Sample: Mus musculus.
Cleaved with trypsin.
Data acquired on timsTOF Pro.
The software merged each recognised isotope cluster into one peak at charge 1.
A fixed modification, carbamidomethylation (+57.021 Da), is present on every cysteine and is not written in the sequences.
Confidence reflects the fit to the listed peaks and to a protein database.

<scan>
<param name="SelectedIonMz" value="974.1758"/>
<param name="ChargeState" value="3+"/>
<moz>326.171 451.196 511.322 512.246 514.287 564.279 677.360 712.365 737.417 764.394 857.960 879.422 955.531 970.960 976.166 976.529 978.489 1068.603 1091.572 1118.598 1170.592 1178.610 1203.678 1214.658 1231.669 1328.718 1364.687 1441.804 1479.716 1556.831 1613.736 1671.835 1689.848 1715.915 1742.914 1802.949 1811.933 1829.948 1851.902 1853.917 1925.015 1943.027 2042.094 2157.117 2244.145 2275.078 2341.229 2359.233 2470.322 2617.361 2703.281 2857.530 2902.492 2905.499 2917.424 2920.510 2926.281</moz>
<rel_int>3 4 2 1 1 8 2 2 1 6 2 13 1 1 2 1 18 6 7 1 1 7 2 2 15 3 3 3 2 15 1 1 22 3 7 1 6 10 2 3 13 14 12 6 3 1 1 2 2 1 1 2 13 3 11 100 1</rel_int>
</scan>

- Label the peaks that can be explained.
  451.196 y3+ | 564.279 y4+ | 677.360 y5+ | 764.394 y6+ | 879.422 y7+ | 978.489 y8+ | 1091.572 y9+ | 1178.610 y10+ | 1364.687 y11+ | 1479.716 y12+ | 1689.848 y14+ | 511.322 b5+ | 737.417 b7+ | 1068.603 b10+ | 1231.669 b11+ | 1328.718 b12+ | 1441.804 b13+ | 1556.831 b14+ | 1742.914 b15+ | 1829.948 b16+ | 1943.027 b17+ | 2042.094 b18+ | 2157.117 b19+ | 2244.145 b20+ | 2470.322 b22+ | 2617.361 b23+ | 1671.835 y14-H2O+ | 1811.933 b16-H2O+ | 1925.015 b17-H2O+ | 1203.678 a11+ | 2920.510 prec+ | 326.171 internal PLD | 512.246 internal PLDW | 712.365 internal PLDWSI

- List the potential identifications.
  IPTAKPELFAYPLDWSIVDSILM(+15.99)ER
Confidence in the match: 0.99

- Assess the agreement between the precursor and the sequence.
  Error -1.2 ppm vs. calculated m/z 974.1770.

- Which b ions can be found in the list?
  b5, b7, b10, b11, b12, b13, b14, b15, b16, b17, b18, b19, b20, b22 and b23.